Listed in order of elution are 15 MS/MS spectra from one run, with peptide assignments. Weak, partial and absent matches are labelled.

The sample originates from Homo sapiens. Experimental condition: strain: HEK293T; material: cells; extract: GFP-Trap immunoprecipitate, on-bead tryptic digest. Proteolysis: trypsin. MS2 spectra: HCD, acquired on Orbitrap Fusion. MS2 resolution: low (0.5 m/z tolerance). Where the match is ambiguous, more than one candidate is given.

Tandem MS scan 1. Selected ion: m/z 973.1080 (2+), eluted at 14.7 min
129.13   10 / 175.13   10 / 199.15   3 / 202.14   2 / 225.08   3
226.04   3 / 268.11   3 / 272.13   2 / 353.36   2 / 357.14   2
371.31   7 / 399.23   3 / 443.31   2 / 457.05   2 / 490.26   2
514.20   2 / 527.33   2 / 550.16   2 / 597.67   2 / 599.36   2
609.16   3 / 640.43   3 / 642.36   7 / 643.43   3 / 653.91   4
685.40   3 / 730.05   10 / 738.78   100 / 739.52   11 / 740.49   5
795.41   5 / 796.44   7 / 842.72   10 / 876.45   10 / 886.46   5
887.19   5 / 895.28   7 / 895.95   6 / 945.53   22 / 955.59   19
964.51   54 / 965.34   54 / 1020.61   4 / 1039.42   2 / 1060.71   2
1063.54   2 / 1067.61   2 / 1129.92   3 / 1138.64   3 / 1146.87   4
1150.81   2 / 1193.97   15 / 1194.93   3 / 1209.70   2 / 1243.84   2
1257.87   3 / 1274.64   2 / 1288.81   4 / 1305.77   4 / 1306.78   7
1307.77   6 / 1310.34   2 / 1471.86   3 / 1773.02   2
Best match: LIKDGLIIRKPVTVHSR, 0.99
Error: +0.9 ppm | Backbone bonds with an ion: 8 of 16
What each peak is:
175.13 y1
399.23 y3
599.36 y5
795.41 y7
1305.77 y11
738.78 y13++
527.33 b5
640.43 b6
1150.81 b10
842.72 b15++
1288.81 y11-NH3
199.15 a2
964.51 precursor-H2O++

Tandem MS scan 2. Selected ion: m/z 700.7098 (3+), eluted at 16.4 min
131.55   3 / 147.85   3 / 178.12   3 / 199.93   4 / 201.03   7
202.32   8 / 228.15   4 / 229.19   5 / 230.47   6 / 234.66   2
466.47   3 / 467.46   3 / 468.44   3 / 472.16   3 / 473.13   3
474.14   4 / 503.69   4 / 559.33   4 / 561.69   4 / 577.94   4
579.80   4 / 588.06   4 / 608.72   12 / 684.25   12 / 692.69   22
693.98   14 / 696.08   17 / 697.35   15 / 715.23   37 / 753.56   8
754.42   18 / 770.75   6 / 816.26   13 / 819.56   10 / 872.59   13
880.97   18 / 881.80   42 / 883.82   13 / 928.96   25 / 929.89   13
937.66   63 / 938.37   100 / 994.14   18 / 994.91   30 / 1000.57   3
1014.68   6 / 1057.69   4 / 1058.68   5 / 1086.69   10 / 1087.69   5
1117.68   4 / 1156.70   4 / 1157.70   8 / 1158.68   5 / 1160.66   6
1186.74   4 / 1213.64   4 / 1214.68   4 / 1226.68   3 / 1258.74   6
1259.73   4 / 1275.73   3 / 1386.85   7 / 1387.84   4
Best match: LLLMSRNEEATKHLETSK, 0.90
Error: +1.5 ppm | Backbone bonds with an ion: 7 of 17
What each peak is:
1014.68 y9
880.97 y15++
937.66 y16++
994.14 y17++
1086.69 b9
1157.70 b10
1258.74 b11
883.82 b15++
559.33 y5-H2O
693.98 y12++ or b12++
697.35 y6-NH3 or b6-NH3
928.96 y16-NH3++ or y16-H2O++
1087.69 b9 isotope
1158.68 b10 isotope
1259.73 b11 isotope

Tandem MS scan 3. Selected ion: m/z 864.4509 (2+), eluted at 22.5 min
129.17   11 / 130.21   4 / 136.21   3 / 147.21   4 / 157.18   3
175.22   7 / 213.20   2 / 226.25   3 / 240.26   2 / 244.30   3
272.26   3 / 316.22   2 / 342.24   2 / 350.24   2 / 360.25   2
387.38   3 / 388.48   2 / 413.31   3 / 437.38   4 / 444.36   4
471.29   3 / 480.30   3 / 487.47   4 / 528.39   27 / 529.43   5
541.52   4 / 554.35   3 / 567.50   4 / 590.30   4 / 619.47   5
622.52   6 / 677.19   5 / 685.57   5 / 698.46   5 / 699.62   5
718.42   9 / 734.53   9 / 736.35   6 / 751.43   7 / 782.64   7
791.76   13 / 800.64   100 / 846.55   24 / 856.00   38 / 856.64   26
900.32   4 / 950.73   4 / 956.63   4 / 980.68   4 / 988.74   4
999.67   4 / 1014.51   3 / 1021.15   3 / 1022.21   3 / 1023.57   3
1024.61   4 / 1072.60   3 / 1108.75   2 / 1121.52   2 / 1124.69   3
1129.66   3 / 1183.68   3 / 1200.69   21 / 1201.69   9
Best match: not identified

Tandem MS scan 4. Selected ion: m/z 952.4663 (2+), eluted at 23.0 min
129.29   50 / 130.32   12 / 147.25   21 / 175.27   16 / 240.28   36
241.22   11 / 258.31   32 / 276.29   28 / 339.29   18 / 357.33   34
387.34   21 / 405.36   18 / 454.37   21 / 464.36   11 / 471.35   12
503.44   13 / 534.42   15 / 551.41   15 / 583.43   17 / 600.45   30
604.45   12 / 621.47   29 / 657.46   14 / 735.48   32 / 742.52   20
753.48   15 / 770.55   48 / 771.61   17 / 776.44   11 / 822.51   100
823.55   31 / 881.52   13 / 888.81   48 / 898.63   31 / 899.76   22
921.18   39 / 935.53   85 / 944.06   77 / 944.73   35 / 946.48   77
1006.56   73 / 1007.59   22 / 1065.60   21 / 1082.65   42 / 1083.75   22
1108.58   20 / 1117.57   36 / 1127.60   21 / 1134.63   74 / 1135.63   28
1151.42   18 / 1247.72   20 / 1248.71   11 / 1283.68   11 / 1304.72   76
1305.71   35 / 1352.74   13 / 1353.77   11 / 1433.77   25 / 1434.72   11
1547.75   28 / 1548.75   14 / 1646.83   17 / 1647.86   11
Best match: KEVNEGIQALSNSEEEK, 0.99
Error: +0.5 ppm | Backbone bonds with an ion: 16 of 16
What each peak is:
147.25 y1
276.29 y2
405.36 y3
534.42 y4
621.47 y5
735.48 y6
822.51 y7
935.53 y8
1006.56 y9
1134.63 y10
1247.72 y11
1304.72 y12
1433.77 y13
1547.75 y14
1646.83 y15
888.81 y16++
258.31 b2
357.33 b3
471.35 b4
600.45 b5
657.46 b6
770.55 b7
898.63 b8
1082.65 b10
1283.68 b12
129.29 y1-H2O
387.34 y3-H2O
604.45 y5-NH3
240.28 b2-H2O
339.29 b3-H2O
454.37 b4-NH3
583.43 b5-NH3
753.48 b7-NH3
881.52 b8-NH3
1065.60 b10-NH3
1352.74 b13-H2O
742.52 a7
771.61 b7 isotope
823.55 y7 isotope
899.76 b8 isotope
1007.59 y9 isotope
1083.75 b10 isotope
1135.63 y10 isotope
1248.71 y11 isotope
1305.71 y12 isotope
1434.72 y13 isotope
1548.75 y14 isotope
1647.86 y15 isotope

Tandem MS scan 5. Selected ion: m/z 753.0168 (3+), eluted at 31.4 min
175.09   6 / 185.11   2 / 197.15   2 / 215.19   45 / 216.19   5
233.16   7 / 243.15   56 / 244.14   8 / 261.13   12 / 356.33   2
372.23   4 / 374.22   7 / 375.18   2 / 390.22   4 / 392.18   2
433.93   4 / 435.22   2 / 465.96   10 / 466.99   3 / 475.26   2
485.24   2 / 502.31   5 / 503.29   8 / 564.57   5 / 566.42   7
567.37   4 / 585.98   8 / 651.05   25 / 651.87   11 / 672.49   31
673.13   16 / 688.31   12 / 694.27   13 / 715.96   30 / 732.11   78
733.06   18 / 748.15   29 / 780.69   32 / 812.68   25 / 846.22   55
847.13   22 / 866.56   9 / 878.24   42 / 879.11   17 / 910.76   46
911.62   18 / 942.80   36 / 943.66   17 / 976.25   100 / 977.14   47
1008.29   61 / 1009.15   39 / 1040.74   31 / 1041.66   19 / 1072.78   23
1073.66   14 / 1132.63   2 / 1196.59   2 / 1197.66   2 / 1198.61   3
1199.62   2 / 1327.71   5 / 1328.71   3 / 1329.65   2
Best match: LEMEMEAARHEHQVMLM[+15.9949]R, 0.80 or LEMEMEAARHEHQVM[+15.9949]LMR, 0.20
Same sequence; the site is what is uncertain.
What each peak is (first sequence):
175.09 y1
435.22 y3
566.42 y4
465.96 y7++
1196.59 y9
748.15 y12++
812.68 y13++
878.24 y14++
585.98 y14+++
942.80 y15++
1008.29 y16++
672.49 y16+++
1072.78 y17++
243.15 b2
374.22 b3
503.29 b4
1198.61 b10
1327.71 b11
846.22 b14++
215.19 a2
375.18 b3 isotope
1197.66 y9 isotope
1199.62 b10 isotope
1328.71 b11 isotope

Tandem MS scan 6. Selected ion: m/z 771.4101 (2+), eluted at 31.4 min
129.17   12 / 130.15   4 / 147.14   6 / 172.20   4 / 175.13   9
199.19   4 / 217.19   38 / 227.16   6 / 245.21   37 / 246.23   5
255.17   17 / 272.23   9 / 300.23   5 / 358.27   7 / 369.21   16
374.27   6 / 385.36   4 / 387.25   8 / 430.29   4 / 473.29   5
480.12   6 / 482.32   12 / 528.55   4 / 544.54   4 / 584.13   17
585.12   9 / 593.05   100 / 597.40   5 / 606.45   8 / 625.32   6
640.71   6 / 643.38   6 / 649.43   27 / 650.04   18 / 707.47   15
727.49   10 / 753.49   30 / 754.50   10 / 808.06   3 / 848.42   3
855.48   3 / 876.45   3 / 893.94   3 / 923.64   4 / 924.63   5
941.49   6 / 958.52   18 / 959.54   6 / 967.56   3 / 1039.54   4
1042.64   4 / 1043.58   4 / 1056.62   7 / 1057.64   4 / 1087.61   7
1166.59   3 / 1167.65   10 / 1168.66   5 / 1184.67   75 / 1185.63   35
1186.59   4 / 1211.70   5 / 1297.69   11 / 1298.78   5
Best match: MILPEGIQRENNK, 0.99
Error: +1.6 ppm | Backbone bonds with an ion: 7 of 12
What each peak is:
147.14 y1
958.52 y8
1087.61 y9
544.54 y9++
1184.67 y10
593.05 y10++
1297.69 y11
649.43 y11++
245.21 b2
358.27 b3
754.50 b7
1167.65 b10
129.17 y1-H2O
643.38 y5-NH3
941.49 y8-NH3
1166.59 y10-H2O
227.16 b2-H2O
217.19 a2
959.54 y8 isotope
1168.66 b10 isotope
1185.63 y10 isotope
1298.78 y11 isotope

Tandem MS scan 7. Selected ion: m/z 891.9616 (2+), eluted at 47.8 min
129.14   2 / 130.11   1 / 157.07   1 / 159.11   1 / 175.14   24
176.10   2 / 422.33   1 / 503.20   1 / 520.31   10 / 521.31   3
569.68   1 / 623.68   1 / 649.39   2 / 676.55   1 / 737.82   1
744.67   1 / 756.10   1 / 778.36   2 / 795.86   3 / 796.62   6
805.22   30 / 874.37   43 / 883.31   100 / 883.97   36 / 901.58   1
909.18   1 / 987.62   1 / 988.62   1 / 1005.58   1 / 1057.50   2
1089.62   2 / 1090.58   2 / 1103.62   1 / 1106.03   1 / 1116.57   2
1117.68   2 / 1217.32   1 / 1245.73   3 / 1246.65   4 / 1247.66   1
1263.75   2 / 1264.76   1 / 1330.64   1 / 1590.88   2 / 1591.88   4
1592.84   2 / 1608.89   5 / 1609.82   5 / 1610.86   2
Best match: RFTDEESRVFLLDR, 0.90
Error: +1.5 ppm | Backbone bonds with an ion: 4 of 13
What each peak is:
175.14 y1
520.31 b4
649.39 b5
778.36 b6
1245.73 y10-H2O
1246.65 y10-NH3
1590.88 b13-H2O
1591.88 b13-NH3
805.22 b13++ or y13-H2O++
883.31 precursor-H2O++
521.31 b4 isotope
1247.66 y10-NH3 isotope
1592.84 b13-NH3 isotope

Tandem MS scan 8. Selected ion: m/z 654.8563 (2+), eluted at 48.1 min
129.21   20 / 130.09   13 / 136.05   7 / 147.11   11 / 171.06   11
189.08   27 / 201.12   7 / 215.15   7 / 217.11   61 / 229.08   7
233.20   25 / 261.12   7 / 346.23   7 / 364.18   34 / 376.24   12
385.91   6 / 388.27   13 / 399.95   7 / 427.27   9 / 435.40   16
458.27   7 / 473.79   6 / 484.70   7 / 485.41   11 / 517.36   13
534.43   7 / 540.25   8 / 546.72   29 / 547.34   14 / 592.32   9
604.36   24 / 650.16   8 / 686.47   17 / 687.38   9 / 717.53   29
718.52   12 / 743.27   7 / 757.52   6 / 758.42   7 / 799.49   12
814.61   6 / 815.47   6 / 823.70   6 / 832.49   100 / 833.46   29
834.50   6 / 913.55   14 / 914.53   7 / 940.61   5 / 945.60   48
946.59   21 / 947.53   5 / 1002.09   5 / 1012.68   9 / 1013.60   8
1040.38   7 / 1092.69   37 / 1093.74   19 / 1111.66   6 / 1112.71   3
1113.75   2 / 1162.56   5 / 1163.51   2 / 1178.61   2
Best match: SEFIDLSEKIK, 0.99
Error: +0.6 ppm | Backbone bonds with an ion: 8 of 10
What each peak is:
147.11 y1
388.27 y3
517.36 y4
604.36 y5
717.53 y6
832.49 y7
945.60 y8
1092.69 y9
217.11 b2
364.18 b3
592.32 b5
1162.56 b10
129.21 y1-H2O
814.61 y7-H2O
815.47 y7-NH3
346.23 b3-H2O
189.08 a2
718.52 y6 isotope
833.46 y7 isotope
946.59 y8 isotope
1093.74 y9 isotope
1163.51 b10 isotope

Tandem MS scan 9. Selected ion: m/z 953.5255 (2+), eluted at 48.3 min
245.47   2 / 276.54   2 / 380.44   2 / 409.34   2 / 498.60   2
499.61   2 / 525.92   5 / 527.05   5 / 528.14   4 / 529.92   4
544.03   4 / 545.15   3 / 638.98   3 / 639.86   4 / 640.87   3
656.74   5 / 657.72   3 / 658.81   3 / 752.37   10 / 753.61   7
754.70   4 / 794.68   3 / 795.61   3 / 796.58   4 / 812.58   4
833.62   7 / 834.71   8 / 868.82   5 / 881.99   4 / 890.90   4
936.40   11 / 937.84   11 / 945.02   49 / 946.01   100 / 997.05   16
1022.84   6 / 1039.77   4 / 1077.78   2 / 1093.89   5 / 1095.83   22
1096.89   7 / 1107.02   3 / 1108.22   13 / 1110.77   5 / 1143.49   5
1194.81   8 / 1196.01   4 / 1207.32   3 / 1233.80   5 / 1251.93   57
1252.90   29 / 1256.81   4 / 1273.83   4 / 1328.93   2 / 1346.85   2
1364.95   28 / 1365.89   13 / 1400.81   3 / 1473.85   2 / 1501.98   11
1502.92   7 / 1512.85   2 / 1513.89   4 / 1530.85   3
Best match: QLYHLGVVEAYSGLTKK, 0.99
Error: +0.2 ppm | Backbone bonds with an ion: 9 of 16
What each peak is:
796.58 y7
1095.83 y10
1194.81 y11
1251.93 y12
1364.95 y13
1501.98 y14
1039.77 b9
1110.77 b10
1273.83 b11
1530.85 b14
1077.78 y10-H2O
1233.80 y12-H2O
1346.85 y13-H2O
794.68 b7-NH3
1256.81 b11-NH3
1400.81 b13-NH3
1512.85 b14-H2O
1513.89 b14-NH3
945.02 precursor-H2O++
1096.89 y10 isotope
1196.01 y11 isotope
1252.90 y12 isotope
1365.89 y13 isotope

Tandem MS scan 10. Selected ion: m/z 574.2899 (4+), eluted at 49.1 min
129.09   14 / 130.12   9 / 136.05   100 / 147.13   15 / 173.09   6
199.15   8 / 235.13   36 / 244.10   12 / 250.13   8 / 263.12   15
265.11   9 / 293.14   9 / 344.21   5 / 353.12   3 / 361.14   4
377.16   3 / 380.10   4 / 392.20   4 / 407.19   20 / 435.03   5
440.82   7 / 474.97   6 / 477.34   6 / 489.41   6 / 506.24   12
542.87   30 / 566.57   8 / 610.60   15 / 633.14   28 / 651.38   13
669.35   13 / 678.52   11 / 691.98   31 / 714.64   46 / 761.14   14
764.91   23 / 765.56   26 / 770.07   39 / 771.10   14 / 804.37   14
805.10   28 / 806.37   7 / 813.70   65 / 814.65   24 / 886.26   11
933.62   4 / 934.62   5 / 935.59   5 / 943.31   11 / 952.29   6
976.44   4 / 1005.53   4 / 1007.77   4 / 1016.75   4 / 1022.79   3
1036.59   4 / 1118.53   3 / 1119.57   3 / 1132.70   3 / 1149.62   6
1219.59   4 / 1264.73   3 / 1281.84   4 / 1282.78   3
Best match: VYENYPTYDLTERKDFIK, 0.99
Error: +1.7 ppm | Backbone bonds with an ion: 12 of 17
What each peak is:
147.13 y1
407.19 y3
806.37 y6
1036.59 y8
1149.62 y9
1264.73 y10
633.14 y10++
714.64 y11++
764.91 y12++
813.70 y13++
542.87 y13+++
952.29 y15++
1016.75 y16++
263.12 b2
392.20 b3
506.24 b4
669.35 b5
129.09 y1-H2O
1132.70 y9-NH3
804.37 y13-H2O++
651.38 b5-H2O
235.13 a2
136.05 imm Y

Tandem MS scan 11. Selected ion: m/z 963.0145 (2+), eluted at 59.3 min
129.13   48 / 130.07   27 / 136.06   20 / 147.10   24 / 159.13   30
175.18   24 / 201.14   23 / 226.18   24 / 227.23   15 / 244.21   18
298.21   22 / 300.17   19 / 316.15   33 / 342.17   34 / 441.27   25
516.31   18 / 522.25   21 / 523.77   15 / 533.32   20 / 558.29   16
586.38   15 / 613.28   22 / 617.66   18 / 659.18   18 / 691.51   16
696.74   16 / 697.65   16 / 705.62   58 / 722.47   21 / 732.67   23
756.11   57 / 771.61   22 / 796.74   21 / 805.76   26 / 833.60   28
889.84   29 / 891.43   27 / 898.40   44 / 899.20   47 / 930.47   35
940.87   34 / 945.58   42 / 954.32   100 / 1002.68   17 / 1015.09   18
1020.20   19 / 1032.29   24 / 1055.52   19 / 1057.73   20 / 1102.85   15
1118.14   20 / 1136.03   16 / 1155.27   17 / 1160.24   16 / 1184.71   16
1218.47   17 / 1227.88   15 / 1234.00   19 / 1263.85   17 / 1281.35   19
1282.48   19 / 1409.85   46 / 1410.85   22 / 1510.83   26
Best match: EWVTPKEFREISYLK, 0.99
Error: +2.6 ppm | Backbone bonds with an ion: 9 of 14
What each peak is:
147.10 y1
1055.52 y8
1184.71 y9
1409.85 y11
705.62 y11++
1510.83 y12
756.11 y12++
805.76 y13++
898.40 y14++
316.15 b2
516.31 b4
613.28 b5
833.60 b13++
129.13 y1-H2O
891.43 y7-NH3
298.21 b2-H2O
954.32 precursor-H2O++
136.06 imm Y
159.13 imm W
1410.85 y11 isotope

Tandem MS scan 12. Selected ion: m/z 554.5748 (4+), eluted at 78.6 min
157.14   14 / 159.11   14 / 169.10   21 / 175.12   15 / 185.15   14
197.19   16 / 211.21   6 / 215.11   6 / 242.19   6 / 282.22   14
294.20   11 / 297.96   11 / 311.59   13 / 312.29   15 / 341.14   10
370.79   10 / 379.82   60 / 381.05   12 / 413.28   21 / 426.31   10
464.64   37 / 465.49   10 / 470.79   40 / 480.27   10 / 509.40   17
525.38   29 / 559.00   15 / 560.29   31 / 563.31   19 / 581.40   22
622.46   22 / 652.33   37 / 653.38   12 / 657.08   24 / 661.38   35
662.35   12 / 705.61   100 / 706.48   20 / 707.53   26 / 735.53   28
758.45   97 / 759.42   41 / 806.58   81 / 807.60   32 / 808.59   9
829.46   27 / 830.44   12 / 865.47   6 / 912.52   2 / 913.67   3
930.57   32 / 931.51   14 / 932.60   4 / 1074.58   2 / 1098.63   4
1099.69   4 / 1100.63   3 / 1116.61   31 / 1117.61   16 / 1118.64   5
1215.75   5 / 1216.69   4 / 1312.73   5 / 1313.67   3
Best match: ALLKVPLAPPVWTAPTFTHR, 0.99
Error: +1.1 ppm | Backbone bonds with an ion: 17 of 19
What each peak is:
175.12 y1
312.29 y2
413.28 y3
560.29 y4
661.38 y5
758.45 y6
379.82 y6++
829.46 y7
930.57 y8
1116.61 y9
1215.75 y10
1312.73 y11
657.08 y11++
705.61 y12++
470.79 y12+++
185.15 b2
426.31 b4
525.38 b5
622.46 b6
735.53 b7
806.58 b8
1099.69 b11
294.20 y2-H2O
912.52 y8-H2O
1098.63 y9-H2O
707.53 a7
157.14 a2 or y1-H2O
159.11 imm W
662.35 y5 isotope
759.42 y6 isotope
807.60 b8 isotope
830.44 y7 isotope
931.51 y8 isotope
1100.63 b11 isotope
1117.61 y9 isotope
1216.69 y10 isotope
1313.67 y11 isotope

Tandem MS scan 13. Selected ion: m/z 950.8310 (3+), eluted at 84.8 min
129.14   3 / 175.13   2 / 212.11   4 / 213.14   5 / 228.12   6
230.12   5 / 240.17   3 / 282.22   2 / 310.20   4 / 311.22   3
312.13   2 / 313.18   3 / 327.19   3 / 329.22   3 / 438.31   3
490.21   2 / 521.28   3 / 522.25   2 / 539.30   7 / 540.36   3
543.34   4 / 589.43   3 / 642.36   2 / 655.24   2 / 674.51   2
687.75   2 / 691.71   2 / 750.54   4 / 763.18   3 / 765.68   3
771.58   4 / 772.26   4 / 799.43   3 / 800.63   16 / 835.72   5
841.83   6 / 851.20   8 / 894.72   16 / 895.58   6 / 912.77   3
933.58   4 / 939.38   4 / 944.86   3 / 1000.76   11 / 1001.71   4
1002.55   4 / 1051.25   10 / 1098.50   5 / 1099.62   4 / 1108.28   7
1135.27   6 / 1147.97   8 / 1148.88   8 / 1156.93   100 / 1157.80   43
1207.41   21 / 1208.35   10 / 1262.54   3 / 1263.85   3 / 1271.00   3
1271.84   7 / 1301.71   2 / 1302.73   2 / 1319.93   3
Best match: [-17.0265]-QVVQTPNTVLSTPFRTPSNGAEGLTPR, 0.90
Error: +1.4 ppm | Backbone bonds with an ion: 10 of 26
What each peak is:
175.13 y1
543.34 y5
1098.50 y11
894.72 y17++
1000.76 y19++
1051.25 y20++
1108.28 y21++
1156.93 y22++
1207.41 y23++
310.20 b3
438.31 b4
539.30 b5
750.54 b7
521.28 b5-H2O
282.22 a3
800.63 y15++ or y8
540.36 b5 isotope
1099.62 y11 isotope

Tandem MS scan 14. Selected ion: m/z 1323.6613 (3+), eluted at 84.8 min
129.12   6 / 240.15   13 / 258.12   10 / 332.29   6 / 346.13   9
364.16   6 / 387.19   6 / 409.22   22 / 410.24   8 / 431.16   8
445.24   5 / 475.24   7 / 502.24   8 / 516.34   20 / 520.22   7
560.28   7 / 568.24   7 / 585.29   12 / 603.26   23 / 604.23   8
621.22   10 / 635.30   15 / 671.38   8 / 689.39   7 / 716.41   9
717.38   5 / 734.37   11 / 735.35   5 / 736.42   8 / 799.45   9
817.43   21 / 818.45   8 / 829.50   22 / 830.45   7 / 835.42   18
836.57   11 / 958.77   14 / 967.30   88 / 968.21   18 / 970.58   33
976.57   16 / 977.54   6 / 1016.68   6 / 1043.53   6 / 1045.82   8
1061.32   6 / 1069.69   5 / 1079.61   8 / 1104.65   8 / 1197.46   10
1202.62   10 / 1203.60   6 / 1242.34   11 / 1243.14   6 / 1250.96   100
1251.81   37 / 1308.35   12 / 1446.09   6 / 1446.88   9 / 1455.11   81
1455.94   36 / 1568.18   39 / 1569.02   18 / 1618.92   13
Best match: EQFDTLTPEPPVDPNQEVPPGPPRFQQVPTDALANK, 0.90
Error: +0.7 ppm | Backbone bonds with an ion: 14 of 35
What each peak is:
332.29 y3
445.24 y4
516.34 y5
829.50 y8
967.30 y18++
1016.68 y19++
1250.96 y23++
1308.35 y24++
1455.11 y27++
970.58 y27+++
1568.18 y29++
1045.82 y29+++
1079.61 y30+++
258.12 b2
520.22 b4
621.22 b5
734.37 b6
835.42 b7
1061.32 b9
129.12 y1-H2O
240.15 b2-H2O
387.19 b3-H2O
502.24 b4-H2O
603.26 b5-H2O
716.41 b6-H2O
817.43 b7-H2O
1043.53 b9-H2O
604.23 b5-H2O isotope
735.35 b6 isotope
830.45 y8 isotope
836.57 b7 isotope

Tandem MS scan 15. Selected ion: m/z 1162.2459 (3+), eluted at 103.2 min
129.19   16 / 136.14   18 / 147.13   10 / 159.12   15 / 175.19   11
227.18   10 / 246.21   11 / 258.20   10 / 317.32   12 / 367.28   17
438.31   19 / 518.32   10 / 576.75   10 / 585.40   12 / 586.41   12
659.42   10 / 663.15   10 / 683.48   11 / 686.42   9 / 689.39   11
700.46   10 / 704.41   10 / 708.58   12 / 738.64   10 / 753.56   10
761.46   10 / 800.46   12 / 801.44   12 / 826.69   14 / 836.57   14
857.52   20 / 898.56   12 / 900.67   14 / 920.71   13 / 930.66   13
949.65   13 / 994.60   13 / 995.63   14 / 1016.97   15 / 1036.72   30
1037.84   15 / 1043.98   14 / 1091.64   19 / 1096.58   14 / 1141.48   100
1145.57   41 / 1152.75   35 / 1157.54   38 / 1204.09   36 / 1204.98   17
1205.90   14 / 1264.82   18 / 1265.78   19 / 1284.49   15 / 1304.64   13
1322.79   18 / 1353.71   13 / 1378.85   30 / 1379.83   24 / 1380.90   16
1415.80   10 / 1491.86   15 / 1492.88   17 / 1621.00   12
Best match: [-17.0265]-QLAAAFQEEFTVREDLM[+15.9949]GLAIGTHGANIQQAR, 0.90
Error: -1.3 ppm | Backbone bonds with an ion: 11 of 31
What each peak is:
175.19 y1
246.21 y2
800.46 y7
857.52 y8
994.60 y9
1152.75 y11
1265.78 y12
367.28 b4
438.31 b5
585.40 b6
1378.85 b26++